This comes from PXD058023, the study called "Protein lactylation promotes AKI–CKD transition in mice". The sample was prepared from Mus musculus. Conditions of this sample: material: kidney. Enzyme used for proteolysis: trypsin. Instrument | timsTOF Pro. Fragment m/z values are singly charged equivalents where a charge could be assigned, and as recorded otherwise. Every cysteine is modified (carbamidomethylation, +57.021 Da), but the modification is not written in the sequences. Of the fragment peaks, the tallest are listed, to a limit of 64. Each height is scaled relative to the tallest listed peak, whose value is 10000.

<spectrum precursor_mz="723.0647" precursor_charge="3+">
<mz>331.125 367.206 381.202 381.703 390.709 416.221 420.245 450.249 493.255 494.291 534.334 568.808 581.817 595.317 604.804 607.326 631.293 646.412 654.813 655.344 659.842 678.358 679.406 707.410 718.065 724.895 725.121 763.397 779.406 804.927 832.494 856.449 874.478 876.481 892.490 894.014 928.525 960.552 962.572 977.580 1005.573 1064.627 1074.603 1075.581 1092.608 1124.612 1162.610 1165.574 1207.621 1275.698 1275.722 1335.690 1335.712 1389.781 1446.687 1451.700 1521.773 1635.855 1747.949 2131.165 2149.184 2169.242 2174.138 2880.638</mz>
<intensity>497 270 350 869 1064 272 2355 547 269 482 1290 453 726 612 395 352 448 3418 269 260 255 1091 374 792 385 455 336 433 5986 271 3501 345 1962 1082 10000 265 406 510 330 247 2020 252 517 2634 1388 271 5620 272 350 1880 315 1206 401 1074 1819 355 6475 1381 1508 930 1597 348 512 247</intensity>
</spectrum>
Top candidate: unidentified